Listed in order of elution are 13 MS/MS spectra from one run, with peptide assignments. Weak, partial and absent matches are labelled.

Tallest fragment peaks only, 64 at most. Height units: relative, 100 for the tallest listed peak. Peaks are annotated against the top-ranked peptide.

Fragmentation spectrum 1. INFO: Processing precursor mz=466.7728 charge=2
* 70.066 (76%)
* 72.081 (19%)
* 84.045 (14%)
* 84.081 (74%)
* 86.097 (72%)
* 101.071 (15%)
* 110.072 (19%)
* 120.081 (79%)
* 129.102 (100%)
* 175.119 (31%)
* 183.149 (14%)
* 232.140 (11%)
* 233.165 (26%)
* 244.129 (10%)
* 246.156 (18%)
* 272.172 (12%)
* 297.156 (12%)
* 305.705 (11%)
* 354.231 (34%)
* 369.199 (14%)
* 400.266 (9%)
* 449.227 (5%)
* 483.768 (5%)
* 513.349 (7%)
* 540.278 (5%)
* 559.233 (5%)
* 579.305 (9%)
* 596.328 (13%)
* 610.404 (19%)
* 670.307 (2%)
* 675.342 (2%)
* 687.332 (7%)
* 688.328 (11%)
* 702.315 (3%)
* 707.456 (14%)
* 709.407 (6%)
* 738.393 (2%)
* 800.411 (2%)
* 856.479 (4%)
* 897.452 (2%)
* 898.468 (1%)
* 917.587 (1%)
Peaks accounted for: none made
Candidate: no peptide assigned
Observed mass: 931.531 Da
Some peaks fit a peptide that may have been co-isolated: KDPAQFLQVHGR (3+, m/z 465.92): y1 (175.119) | y2 (232.140) | b2 (244.129) | y3 (369.199) | b5 (540.278) | y5 (596.328) | y6 (709.407) | y7 (856.479)

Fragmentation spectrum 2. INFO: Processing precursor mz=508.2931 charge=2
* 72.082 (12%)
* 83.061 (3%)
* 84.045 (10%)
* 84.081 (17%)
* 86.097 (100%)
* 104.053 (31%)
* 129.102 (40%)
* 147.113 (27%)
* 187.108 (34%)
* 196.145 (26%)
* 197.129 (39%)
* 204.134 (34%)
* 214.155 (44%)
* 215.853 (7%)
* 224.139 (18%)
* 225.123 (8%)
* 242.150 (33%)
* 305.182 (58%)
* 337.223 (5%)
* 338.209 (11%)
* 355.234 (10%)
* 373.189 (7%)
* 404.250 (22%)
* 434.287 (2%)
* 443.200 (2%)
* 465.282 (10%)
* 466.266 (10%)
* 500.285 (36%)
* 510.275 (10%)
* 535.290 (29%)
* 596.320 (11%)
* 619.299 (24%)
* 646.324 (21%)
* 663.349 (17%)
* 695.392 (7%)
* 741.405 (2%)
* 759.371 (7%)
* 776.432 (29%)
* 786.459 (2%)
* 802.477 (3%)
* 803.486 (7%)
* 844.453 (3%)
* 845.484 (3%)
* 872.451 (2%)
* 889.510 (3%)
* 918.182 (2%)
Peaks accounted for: y1 (147.113) | y2 (204.134) | y3 (305.182) | b2 (242.150) | b3 (355.234) | y1-H2O (129.102) | y2-NH3 (187.108) | b2-H2O (224.139) | b2-NH3 (225.123) | b3-H2O (337.223) | b3-NH3 (338.209) | a2 (214.155) | immonium Q-NH3 (84.045) | immonium K-NH3 (84.081) | immonium L/I (86.097)
Candidate: LQLDLQTGK (50%)
Observed mass: 1014.572 Da

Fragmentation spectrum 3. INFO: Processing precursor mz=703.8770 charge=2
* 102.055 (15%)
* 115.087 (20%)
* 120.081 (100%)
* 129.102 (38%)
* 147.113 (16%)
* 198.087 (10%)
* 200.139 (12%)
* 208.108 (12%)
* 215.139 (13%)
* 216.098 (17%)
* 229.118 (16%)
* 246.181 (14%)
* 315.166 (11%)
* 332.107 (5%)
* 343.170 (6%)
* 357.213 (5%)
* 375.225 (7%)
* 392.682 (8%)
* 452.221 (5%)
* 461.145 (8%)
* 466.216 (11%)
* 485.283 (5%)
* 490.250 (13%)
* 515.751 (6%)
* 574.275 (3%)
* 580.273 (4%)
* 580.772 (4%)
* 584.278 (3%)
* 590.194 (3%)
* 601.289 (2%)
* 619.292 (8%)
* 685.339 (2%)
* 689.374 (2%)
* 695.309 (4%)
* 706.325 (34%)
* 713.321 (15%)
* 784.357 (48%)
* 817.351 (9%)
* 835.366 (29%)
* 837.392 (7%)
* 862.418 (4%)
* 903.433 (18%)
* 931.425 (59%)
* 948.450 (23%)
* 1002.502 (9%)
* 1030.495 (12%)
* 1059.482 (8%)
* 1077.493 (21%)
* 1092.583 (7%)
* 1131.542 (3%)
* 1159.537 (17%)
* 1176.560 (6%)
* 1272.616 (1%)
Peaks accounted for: none made
Candidate: no confident match
Observed mass: 1405.739 Da

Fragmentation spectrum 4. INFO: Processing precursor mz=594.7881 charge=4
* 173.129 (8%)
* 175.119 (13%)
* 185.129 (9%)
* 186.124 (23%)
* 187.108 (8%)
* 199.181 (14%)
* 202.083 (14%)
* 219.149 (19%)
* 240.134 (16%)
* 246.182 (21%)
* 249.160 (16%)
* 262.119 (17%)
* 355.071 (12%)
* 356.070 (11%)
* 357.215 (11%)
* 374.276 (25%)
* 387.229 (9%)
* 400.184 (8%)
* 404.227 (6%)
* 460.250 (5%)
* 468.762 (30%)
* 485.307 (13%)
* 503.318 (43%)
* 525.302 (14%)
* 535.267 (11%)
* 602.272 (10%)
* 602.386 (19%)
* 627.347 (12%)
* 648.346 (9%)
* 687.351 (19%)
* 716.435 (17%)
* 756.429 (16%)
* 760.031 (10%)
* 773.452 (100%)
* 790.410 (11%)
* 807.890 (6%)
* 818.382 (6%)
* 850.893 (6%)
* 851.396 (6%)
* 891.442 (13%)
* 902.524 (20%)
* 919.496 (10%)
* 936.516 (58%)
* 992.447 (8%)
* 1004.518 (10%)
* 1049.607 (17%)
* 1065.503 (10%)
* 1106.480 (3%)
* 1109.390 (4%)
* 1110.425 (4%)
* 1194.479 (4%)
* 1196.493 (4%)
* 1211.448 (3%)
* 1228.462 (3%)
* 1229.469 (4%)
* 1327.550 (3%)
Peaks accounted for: none made
Candidate: unidentified
Observed mass: 2375.123 Da

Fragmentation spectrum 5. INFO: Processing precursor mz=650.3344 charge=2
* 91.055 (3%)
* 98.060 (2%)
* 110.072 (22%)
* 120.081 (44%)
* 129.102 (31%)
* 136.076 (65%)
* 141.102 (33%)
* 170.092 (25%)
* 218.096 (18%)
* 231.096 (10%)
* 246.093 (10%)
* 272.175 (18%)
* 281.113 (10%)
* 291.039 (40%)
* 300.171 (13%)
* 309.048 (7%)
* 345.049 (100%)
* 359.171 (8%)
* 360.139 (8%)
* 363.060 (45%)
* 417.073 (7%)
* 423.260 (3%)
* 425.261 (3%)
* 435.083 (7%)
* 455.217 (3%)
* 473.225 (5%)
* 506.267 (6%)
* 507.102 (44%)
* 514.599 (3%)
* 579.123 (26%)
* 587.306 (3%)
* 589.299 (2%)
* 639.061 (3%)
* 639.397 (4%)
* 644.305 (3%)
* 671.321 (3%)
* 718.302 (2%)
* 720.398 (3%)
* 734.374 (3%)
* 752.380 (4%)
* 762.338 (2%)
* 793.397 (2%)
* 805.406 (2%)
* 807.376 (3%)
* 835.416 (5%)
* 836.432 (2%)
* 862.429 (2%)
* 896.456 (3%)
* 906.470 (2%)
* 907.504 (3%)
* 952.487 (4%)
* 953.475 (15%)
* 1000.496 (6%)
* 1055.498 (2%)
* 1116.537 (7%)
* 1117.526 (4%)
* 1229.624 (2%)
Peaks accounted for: y2 (281.113) | y6 (752.380) | y8 (1000.496) | b2 (300.171) | b7 (906.470) | y6-H2O (734.374) | a2 (272.175) | immonium F (120.081)
Candidate: LWTFKETLDF (45%)
Observed mass: 1298.654 Da

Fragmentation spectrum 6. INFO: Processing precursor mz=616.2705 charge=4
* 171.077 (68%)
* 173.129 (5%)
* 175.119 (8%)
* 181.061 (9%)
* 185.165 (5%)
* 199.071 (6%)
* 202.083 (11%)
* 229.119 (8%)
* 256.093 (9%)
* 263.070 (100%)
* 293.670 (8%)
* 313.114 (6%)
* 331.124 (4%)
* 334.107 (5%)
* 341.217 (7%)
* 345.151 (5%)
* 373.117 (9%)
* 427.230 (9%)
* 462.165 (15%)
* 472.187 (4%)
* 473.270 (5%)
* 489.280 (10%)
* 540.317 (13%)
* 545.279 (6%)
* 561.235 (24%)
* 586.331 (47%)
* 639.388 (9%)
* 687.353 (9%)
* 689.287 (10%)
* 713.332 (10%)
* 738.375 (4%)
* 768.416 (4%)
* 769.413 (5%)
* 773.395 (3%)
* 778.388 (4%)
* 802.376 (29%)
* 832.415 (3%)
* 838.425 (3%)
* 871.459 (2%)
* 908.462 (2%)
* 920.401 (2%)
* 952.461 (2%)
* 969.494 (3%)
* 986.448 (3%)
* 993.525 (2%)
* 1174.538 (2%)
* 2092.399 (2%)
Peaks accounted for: none made
Candidate: no confident match
Observed mass: 2461.053 Da

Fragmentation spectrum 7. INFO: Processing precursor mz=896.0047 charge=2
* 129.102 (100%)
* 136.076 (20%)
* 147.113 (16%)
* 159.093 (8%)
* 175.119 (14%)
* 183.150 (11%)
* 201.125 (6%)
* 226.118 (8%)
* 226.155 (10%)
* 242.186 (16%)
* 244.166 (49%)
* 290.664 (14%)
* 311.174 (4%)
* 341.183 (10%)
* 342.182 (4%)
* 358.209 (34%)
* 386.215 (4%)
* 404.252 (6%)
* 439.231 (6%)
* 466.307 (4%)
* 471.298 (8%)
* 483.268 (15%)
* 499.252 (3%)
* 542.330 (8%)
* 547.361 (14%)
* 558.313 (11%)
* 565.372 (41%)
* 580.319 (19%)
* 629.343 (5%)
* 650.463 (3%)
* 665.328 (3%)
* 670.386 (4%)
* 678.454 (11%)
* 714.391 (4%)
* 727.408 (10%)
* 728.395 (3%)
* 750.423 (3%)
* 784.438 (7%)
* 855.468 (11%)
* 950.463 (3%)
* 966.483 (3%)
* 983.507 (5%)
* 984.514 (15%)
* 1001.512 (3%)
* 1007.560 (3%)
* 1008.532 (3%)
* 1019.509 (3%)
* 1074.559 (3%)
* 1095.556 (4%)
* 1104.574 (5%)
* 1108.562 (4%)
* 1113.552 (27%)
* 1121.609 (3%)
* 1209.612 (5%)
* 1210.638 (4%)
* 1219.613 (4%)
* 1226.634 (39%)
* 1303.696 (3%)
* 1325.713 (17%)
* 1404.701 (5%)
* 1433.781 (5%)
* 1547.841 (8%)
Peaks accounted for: y1 (147.113) | y2 (244.166) | y9 (1008.532) | y10 (1121.609) | b6 (670.386) | b14 (1547.841) | y1-H2O (129.102) | y2-H2O (226.155) | y10-NH3 (1104.574)
Candidate: EAIRLSLEQALPPEPK (45%)
Observed mass: 1789.995 Da

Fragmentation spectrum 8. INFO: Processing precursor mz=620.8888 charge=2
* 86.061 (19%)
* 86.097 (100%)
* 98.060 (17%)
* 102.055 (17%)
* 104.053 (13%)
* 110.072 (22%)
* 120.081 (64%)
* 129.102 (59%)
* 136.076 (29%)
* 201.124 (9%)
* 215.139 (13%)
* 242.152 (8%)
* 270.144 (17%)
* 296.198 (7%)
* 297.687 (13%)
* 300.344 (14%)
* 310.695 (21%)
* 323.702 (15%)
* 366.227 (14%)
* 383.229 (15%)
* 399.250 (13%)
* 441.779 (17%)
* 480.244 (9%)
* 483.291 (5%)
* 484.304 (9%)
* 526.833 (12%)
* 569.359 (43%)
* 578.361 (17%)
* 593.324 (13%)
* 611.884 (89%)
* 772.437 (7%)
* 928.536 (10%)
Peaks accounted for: none made
Candidate: unidentified
Observed mass: 1239.763 Da

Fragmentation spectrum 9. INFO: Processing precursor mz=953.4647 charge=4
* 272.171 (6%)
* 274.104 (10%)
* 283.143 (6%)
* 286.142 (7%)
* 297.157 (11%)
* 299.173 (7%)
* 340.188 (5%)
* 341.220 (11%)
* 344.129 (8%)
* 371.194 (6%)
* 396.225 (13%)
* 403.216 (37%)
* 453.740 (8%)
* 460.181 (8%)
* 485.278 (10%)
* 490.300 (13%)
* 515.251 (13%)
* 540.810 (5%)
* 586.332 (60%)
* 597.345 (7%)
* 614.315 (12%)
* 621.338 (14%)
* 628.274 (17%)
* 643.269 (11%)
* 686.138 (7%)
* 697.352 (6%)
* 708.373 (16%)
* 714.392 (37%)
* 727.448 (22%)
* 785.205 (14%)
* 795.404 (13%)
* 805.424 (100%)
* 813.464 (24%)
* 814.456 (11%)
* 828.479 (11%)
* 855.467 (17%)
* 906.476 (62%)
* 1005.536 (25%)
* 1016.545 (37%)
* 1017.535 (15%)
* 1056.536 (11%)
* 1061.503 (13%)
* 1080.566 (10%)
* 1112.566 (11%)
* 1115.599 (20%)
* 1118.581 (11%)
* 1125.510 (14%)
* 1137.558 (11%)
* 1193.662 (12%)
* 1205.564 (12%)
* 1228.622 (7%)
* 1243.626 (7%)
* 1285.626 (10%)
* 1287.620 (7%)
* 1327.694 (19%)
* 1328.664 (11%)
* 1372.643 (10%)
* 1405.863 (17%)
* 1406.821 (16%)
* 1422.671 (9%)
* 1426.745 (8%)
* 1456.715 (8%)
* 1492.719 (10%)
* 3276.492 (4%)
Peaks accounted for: none made
Candidate: not identified
Observed mass: 3809.830 Da

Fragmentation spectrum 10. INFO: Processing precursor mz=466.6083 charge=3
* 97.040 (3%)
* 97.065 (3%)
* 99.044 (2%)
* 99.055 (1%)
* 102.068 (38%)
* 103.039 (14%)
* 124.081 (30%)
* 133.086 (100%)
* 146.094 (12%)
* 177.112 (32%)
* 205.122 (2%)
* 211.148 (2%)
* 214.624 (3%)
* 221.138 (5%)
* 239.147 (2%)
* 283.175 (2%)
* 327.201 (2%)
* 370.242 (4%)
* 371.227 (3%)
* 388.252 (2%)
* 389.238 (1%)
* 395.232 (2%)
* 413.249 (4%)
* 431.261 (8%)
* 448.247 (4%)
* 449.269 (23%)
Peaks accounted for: none made
Candidate: no confident match
Observed mass: 1396.803 Da

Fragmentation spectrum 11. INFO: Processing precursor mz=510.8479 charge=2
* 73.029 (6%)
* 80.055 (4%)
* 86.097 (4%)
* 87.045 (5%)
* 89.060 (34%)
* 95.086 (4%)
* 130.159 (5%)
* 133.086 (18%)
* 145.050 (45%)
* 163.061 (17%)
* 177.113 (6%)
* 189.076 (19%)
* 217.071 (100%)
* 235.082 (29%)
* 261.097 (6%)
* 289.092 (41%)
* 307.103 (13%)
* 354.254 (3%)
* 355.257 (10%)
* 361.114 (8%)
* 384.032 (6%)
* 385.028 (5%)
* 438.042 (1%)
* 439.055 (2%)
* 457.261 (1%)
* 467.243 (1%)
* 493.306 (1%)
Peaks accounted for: none made
Candidate: no confident match
Observed mass: 1019.681 Da

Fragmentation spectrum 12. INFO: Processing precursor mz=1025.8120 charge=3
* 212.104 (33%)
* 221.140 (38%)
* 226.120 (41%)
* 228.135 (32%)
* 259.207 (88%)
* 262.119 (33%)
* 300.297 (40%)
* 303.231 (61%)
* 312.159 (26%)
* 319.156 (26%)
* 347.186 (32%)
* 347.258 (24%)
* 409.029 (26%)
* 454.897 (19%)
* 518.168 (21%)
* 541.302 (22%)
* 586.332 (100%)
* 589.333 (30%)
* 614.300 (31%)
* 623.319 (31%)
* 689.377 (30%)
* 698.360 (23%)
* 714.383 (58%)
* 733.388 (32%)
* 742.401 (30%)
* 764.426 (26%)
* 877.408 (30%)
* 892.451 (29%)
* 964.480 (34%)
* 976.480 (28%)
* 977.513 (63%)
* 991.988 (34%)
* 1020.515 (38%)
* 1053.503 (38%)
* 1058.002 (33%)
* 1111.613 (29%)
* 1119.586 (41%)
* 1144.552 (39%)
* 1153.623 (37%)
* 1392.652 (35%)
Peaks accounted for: none made
Candidate: unassigned
Observed mass: 3074.414 Da

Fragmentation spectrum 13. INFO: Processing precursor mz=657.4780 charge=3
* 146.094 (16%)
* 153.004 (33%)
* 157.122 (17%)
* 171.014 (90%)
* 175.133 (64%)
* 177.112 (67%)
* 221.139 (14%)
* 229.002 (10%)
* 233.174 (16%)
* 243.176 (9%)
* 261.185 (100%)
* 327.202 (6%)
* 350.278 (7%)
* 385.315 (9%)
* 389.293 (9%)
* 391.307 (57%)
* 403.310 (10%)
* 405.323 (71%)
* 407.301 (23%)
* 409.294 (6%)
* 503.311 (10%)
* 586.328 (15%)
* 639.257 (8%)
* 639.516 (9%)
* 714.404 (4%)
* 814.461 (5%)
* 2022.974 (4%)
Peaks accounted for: none made
Candidate: unknown
Observed mass: 1969.412 Da

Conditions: The sample material stems from Mus musculus. Sample conditions: material: nuclear extract; extract: GFP-trap immunoprecipitate. Protein cleavage by trypsin. Mass spectrometer Q Exactive HF-X, fragmentation HCD.